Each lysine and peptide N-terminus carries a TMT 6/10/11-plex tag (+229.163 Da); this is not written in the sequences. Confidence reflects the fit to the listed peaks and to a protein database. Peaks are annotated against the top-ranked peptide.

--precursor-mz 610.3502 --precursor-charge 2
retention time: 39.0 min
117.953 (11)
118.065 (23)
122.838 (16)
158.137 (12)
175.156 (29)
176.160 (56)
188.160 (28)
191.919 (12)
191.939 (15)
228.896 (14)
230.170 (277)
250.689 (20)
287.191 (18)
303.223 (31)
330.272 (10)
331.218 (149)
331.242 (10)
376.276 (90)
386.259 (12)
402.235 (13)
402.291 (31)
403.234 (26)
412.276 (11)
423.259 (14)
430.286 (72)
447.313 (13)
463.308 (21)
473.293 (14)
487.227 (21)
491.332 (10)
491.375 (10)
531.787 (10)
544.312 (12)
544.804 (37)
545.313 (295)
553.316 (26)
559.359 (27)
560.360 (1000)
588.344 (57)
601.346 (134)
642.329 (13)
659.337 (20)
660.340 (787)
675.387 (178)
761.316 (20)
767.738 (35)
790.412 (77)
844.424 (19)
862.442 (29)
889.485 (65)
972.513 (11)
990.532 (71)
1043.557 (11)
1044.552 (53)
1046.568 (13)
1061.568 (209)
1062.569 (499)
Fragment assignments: 376.276 [y1 +K], 463.308 [y2 +S], 560.360 [y3 +P], 675.387 [y4 +D], 790.412 [y5 +D], 889.485 [y6 +V], 331.218 [b1 +T], 430.286 [b2 +V], 545.313 [b3 +D], 660.340 [b4 +D], 844.424 [b6 +PS], 412.276 [b2-H2O], 642.329 [b4-H2O], 303.223 [a1], 402.291 [a2], 601.346 [p-H2O^2], 230.170 [cleaved tag]
Proposed peptides:
1. TVDDPSK, very strong, 99%
Mods: only the fixed ones
Chemical formula: C47[13C]8H92N10[15N]2O18
Theoretical neutral mass: 1218.6862 Da
Error: -0.3 ppm
Cleavages seen: 6 of 6
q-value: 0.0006
Protein: Phosphoenolpyruvate-protein phosphotransferase (ptsP, A0AAP8LWJ1)
Residues: 33-39
Protein's organism: Lacticaseibacillus rhamnosus
Measured neutral mass: 1218.686 Da

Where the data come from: The material is from Lacticaseibacillus rhamnosus. Conditions of this sample: strain: BS-Pro-8 (KCTC 15876BP); material: bacterial vesicles (extracellular vesicles and cell-derived vesicles, pooled); method: TMT 6-plex, nano-LC C18, Orbitrap Exploris 480; tmt channels: extracellular vesicles and cell-derived vesicles. The digest was prepared with trypsin. Frag. method: HCD.